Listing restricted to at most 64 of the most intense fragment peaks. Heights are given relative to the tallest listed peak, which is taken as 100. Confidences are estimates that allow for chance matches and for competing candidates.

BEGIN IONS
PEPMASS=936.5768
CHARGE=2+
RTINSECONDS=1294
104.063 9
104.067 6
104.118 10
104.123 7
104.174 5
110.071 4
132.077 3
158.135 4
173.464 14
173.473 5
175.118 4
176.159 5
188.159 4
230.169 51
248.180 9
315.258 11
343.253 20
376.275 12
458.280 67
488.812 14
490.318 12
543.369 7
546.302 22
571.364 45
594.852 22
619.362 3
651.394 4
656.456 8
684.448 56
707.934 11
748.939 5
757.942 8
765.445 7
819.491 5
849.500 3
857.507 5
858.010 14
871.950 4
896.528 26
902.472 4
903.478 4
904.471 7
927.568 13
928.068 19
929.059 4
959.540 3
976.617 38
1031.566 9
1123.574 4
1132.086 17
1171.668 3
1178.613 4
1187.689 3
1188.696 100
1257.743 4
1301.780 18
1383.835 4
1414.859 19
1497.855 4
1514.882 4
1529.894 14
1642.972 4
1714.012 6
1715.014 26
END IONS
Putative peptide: [TMT6plex]-IDIIPDK[TMT6plex]ENK[TMT6plex]
P(correct): 99%
Molecular formula: C76[13C]12H149N16[15N]3O24 | Calculated mass: 1871.1336 Da | Precursor error: +2.9 ppm | Intensity explained: 68% | Cleavages seen: 8 of 9 | Protein match: Heat shock protein hsp90-like protein (CTHT_0068330, G0SH15) | Precursor neutral mass: 1871.139 Da
Assigned peaks:
376.28 y1
490.32 y2
619.36 y3
976.62 y4
1188.70 y6
594.85 y6++
1301.78 y7
651.39 y7++
1414.86 y8
707.93 y8++
1529.89 y9
765.45 y9++
343.25 b1
458.28 b2
571.36 b3
684.45 b4
896.53 b6
748.94 b9++
1171.67 y6-NH3
315.26 a1
543.37 a3
656.46 a4
927.57 precursor-H2O++
230.17 intact tag
928.07 precursor-H2O++ isotope

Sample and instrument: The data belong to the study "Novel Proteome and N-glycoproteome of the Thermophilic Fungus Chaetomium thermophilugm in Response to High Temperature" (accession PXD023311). This one is from Thermochaetoides thermophila. Conditions of this sample: strain: CGMCC 3.17990; material: mycelium; medium: CCM medium; time: 3 days growth; temperature: 30, 50 and 55 °C mixed in one TMT set; fraction: 3. The protease here was trypsin. Recorded with HCD fragmentation (instrument: Q Exactive Plus).